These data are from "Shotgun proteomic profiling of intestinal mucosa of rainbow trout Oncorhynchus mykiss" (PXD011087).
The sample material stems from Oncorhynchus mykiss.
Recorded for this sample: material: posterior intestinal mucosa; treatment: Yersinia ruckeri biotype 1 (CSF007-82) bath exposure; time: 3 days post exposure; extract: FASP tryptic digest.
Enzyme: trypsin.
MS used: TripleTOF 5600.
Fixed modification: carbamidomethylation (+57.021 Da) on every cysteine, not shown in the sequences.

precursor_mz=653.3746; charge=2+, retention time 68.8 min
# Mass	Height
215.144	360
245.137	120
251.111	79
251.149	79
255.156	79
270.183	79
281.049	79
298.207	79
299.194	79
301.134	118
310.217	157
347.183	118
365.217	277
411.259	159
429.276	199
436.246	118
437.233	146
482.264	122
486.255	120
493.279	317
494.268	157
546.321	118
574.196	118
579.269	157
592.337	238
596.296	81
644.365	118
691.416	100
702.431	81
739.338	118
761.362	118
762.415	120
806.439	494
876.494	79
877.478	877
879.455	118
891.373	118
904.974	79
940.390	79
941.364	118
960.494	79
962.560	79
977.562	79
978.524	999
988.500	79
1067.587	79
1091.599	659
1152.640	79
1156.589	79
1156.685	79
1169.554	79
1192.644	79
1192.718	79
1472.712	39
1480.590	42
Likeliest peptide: LTLTADVVGAFAK (0.99)
Modified residues: none
Formula: C60H100N14O18
Calculated mass: 1304.7340 Da
Mass error: +0.5 ppm
Intensity explained: 52%
Protein: Oligomycin sensitivity conferral protein (ATPO, C1BEU0)
Neutral mass: 1304.735 Da
Order not shown by the fragments: G9-A10, F11-K13
Matched peaks: 365.22: y3+; 493.28: y5+; 592.34: y6+; 691.42: y7+; 806.44: y8+; 877.48: y9+; 978.52: y10+; 1091.60: y11+; 1192.64: y12+; 429.28: b4+; 310.22: b3-H2O+; 411.26: b4-H2O+; 644.37: prec-H2O++